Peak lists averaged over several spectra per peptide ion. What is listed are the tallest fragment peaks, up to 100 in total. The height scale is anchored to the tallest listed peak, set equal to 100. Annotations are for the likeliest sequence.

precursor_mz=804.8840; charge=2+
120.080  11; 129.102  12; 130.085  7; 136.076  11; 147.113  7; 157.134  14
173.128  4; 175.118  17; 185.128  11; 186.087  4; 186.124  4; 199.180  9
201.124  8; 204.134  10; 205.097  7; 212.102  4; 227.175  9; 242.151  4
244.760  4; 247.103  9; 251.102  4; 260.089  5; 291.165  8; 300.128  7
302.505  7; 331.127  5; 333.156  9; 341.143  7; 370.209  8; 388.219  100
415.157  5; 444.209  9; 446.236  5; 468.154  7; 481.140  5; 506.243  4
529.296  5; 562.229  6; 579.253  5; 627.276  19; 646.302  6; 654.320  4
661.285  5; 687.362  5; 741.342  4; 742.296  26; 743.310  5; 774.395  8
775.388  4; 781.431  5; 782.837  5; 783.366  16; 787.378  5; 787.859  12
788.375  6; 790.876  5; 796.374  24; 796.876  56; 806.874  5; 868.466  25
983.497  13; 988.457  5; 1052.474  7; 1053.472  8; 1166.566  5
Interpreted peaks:
129.102: y1-H2O
130.085: y1-NH3
147.113: y1
157.134: a2
185.128: b2
186.124: y2-H2O
204.134: y2
242.151: b3
260.089: int GSD
291.165: y3
331.127: int AGSD
370.209: y4-H2O
388.219: y4
444.209: b5
481.140: int M[Oxidation]MSD
687.362: y7
774.395: y8
775.388: y8+i
796.374: precursor-NH3^2
1052.474: y10
1053.472: y10+i
Top candidate: IAGSDIM[Oxidation]MSDAIPSGK
Confidence: 60%
Next best: IAGSDIMM[Oxidation]SDAIPSGK (confidence 35%)

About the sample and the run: Material from Escherichia coli was analysed. The technique used to fragment the peptides was HCD.